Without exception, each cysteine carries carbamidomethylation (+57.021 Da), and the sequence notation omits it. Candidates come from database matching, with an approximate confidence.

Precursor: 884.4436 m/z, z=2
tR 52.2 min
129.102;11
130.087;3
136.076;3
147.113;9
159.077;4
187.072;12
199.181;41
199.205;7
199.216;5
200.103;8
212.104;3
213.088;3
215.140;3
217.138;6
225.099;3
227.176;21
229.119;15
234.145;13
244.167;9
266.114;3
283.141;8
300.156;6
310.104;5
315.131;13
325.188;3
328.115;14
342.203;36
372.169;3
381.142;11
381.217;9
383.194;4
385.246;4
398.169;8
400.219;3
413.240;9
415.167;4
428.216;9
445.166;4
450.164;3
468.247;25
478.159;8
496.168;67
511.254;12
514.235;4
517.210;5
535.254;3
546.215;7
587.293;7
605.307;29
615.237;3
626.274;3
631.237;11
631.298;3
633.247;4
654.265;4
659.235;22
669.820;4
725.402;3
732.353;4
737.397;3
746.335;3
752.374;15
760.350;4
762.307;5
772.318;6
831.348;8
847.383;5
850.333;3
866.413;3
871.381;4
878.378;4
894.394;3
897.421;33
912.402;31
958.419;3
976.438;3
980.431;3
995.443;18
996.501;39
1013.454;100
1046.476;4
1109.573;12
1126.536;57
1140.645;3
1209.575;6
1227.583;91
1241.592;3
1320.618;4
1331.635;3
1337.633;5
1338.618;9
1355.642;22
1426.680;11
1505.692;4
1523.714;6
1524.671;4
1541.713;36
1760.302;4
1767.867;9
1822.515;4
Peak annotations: y1-H2O = 129.102 | y1-NH3 = 130.087 | y1 = 147.113 | internal DA-CO = 159.077 | internal DA = 187.072 | a2 = 199.181 | internal AQ = 200.103 | internal TI = 215.140 | internal HS = 225.099 | b2 = 227.176 | internal LD = 229.119 | y2 = 234.145 | internal LDA = 300.156 | internal DAQ = 315.131 | b3 = 342.203 | internal FHS = 372.169 | y3 = 381.217 | a4 = 385.246 | b4 = 413.240 | internal LDAQ = 428.216 | internal CFH = 445.166 | y4 = 468.247 | internal TCFH = 546.215 | y5-H2O = 587.293 | y5 = 605.307 | y6 = 752.374 | y7-H2O = 894.394 | y7 = 912.402 | y8-H2O = 995.443 | y8 = 1013.454 | y9 = 1126.536 | y10-H2O = 1209.575 | y10 = 1227.583 | y11-H2O = 1337.633 | y11-NH3 = 1338.618 | y11 = 1355.642 | y12 = 1426.680 | y13-NH3 = 1524.671 | y13 = 1541.713 | precursor = 1767.867
Hits:
- ILDAQTITCFHSFSK, probability 99%
Mods: only the fixed ones | Molecular formula: C79H122N20O24S | Theoretical neutral mass: 1766.8662 Da | Precursor mass error: +3.7 ppm | Bonds covered: 13 of 14

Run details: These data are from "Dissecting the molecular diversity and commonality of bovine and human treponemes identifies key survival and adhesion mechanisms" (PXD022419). The sample: organism: Treponema phagedenis; material: cell pellet. Protein digestion was performed with trypsin. Note that the instrument was Q Exactive.